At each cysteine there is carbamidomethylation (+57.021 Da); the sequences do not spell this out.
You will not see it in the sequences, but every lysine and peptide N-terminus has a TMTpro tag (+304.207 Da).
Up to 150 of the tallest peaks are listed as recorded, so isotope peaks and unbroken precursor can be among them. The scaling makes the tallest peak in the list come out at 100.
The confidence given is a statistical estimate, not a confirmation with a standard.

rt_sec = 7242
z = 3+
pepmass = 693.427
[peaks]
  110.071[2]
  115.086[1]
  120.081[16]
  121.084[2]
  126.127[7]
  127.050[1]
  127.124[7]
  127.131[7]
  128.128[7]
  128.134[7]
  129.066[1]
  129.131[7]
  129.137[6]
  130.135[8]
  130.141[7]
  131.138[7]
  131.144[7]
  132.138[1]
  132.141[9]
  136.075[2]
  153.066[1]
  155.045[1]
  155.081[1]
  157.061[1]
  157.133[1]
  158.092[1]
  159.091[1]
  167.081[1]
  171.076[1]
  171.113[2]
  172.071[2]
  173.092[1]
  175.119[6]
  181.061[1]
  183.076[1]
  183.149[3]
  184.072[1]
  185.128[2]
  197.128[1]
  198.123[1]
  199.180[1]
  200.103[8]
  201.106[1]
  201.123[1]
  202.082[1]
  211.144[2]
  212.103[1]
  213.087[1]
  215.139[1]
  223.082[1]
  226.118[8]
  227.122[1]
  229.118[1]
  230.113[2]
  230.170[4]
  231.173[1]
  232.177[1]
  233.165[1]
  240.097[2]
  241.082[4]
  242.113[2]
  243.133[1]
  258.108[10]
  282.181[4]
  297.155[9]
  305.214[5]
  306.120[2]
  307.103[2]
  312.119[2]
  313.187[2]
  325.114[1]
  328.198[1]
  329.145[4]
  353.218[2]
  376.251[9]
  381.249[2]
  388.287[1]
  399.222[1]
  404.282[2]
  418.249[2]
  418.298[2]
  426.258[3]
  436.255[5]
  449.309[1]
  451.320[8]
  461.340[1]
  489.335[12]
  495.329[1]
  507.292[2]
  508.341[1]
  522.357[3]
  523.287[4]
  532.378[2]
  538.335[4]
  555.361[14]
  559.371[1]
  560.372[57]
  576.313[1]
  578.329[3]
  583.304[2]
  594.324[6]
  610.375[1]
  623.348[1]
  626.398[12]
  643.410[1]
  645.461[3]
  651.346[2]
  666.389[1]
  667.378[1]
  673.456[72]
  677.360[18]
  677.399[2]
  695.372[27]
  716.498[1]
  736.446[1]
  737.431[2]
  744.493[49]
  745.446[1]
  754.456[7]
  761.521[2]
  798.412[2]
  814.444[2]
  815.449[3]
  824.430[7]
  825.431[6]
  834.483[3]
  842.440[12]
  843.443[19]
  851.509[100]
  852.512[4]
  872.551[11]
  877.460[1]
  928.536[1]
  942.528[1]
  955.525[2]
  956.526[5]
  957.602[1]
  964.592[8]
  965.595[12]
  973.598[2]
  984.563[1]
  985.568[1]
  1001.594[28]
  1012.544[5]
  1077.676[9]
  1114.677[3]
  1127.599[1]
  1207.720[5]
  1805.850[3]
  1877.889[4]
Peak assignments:
ion	m/z
y(1)	175.119
y(5)	555.361
y(6)	626.398
y(7)	754.456
y(8)	851.509
y(8)++	426.258
y(9)	964.592
y(10)	1077.676
b(1)	376.251
b(2)	489.335
b(3)	560.372
b(4)	673.456
b(5)	744.493
b(6)	872.551
b(7)	1001.594
b(8)	1114.677
y(1)-NH3	158.092
y(3)-NH3	328.198
y(5)-NH3	538.335
y(7)-NH3	737.431
y(8)-NH3	834.483
b(7)-NH3	984.563
a(2)	461.340
a(3)	532.378
a(4)	645.461
a(5)	716.498
a(7)	973.598
internal LA-CO	157.133
internal AV	171.113
internal LP-CO	183.149
internal LA	185.128
internal PQ-CO	198.123
internal AQ	200.103
internal LP	211.144
internal EI-CO	215.139
internal PQ	226.118
internal QE-CO	230.113
internal QE-H2O	240.097
internal EI	243.133
internal QE	258.108
internal API	282.181
internal PQA	297.155
internal LAQ	313.187
internal AQE	329.145
internal APIA	353.218
internal PIAV	381.249
internal PQAPI	507.292
internal PQAPIA	578.329
cleaved tag	305.214
reporter	126.127
reporter	127.124
reporter	127.131
reporter	128.128
reporter	128.134
reporter	129.131
reporter	129.137
reporter	130.135
reporter	130.141
reporter	131.138
reporter	131.144
reporter	132.138
reporter	132.141
internal AQ 13C	201.106
internal PQ 13C	227.122
y(8) 13C	852.512
Peptide candidates: {"ALALAQEILPQAPIAVR": 0.99}
PTMs: only the fixed ones
Formula: C89[13C]7H165N23[15N]2O25
Theoretical neutral mass: 2077.2584 Da
Explained intensity: 70%
Bonds covered: 13 of 16
Measured neutral mass: 2077.259 Da

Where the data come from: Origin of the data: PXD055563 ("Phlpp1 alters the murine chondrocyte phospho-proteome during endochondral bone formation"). Origin (species): Mus musculus. Experimental condition: material: chondrocytes; extract: total protein (unenriched); fraction: 06. Protein cleavage by trypsin. Instrument for these spectra: Orbitrap Fusion Lumos.